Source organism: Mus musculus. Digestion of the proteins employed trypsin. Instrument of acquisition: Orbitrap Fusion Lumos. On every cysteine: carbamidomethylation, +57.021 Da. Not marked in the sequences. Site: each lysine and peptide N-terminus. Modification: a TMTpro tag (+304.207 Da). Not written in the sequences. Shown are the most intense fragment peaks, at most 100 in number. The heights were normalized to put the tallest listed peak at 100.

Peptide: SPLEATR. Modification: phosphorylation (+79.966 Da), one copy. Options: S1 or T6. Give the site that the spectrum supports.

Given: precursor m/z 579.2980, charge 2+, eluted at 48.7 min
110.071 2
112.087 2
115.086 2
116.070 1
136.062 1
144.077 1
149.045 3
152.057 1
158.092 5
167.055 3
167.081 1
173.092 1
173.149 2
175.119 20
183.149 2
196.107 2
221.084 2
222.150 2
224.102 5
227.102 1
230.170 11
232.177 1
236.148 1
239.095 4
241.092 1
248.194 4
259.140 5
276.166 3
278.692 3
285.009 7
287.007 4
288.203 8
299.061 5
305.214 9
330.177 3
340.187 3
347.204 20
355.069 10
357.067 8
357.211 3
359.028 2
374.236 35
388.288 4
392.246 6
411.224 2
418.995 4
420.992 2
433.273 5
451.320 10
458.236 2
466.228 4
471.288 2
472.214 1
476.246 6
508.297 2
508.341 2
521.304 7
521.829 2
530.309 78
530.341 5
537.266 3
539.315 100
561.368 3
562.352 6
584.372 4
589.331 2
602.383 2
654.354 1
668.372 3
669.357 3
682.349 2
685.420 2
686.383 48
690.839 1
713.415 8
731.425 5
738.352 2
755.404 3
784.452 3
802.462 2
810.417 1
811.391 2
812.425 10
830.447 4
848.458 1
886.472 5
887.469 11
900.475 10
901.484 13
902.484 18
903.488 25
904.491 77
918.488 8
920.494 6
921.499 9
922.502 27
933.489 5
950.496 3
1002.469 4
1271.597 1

The site is S1, that is, S[Phospho]PLEATR. The evidence from y3 at 347.204, y4 at 476.246 and y6 at 686.383 fits S1 and not T6.

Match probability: 0.99
Interpreted peaks:
immonium R-NH3	112.087
y1-NH3	158.092
y1	175.119
y2-NH3	259.140
y2	276.166
whole tag	305.214
y3-NH3	330.177
internal PLE	340.187
y3	347.204
internal PLEA	411.224
y4-H2O	458.236
b2-H3PO4	471.288
b1	472.214
y4	476.246
prec-H3PO4++	530.309
b3-H3PO4	584.372
y5	589.331
a3	654.354
y6-H2O	668.372
y6-NH3	669.357
b3	682.349
y6	686.383
b4-H3PO4	713.415
b5-H3PO4	784.452
b4	811.391